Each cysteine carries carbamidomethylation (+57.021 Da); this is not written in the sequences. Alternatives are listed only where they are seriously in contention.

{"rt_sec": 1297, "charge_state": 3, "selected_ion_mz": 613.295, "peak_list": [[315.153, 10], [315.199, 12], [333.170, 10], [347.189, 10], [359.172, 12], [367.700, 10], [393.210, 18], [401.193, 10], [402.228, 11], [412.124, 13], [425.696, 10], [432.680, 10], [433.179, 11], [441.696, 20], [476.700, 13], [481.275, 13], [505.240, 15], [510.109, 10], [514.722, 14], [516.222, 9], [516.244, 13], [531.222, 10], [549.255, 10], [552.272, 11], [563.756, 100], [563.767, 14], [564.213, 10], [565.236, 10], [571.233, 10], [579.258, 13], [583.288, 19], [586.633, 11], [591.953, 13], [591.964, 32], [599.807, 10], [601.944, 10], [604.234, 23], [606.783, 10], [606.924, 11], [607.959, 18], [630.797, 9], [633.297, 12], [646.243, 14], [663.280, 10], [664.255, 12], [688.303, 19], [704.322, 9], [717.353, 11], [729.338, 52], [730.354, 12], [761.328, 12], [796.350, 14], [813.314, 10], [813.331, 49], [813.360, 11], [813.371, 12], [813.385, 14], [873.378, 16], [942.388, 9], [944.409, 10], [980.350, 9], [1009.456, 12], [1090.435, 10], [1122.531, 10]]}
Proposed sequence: LRNEY[+79.9663]GPVLHM[+15.9949]PTSK (0.60)
Fragment assignments:
  591.964 precursor-CH4SO+++
  813.331 b6
  1009.456 b8
  1122.531 b9

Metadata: In terms of species, the sample is from Homo sapiens. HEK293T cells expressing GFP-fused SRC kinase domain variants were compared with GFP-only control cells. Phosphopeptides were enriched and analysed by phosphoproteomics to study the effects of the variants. Sample conditions: strain: HEK293T; material: cell lysate; extract: TiO2 phosphopeptide enrichment. The sample was digested using trypsin.